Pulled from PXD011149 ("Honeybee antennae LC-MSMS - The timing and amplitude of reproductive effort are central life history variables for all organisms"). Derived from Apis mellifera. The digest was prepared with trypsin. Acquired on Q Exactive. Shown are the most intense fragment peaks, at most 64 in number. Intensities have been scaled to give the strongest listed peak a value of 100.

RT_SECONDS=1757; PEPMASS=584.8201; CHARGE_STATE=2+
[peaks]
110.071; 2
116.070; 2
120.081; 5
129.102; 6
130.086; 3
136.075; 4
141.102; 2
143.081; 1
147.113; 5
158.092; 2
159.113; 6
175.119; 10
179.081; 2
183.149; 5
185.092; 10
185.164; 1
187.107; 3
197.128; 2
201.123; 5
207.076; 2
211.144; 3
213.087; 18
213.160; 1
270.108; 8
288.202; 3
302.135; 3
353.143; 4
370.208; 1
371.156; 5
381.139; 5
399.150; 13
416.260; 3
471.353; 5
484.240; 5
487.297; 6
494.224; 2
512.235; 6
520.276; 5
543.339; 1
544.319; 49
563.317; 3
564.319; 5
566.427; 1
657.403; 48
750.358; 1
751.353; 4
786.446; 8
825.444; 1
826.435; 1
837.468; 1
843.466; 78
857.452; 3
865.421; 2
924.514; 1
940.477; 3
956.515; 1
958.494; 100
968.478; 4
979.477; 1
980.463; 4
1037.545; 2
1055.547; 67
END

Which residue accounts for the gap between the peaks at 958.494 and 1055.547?
Gap of 97.053 observed, consistent with residue mass 97.053 for proline (P).

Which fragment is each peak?
y1 +R (175.119) | y2 +L (288.202) | y3 +Q (416.260) | y4 +A (487.297) | y5 +G (544.319) | y6 +L (657.403) | y7 +E (786.446) | y8 +G (843.466) | y9 +D (958.494) | y10 +P (1055.547) | b2 +IP (211.144) | b5 +DGE (512.235) | y1-NH3 (158.092) | y8-NH3 (826.435) | y9-H2O (940.477) | y10-H2O (1037.545) | b5-H2O (494.224) | a2 (183.149) | a5 (484.240) | int(PD-CO) (185.092) | int(PD) (213.087) | int(PDG) (270.108) | int(LGAQ) (370.208) | int(PDGE) (399.150)

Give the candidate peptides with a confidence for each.
IPDGELGAQLR, 0.99

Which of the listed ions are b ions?
b2 and b5.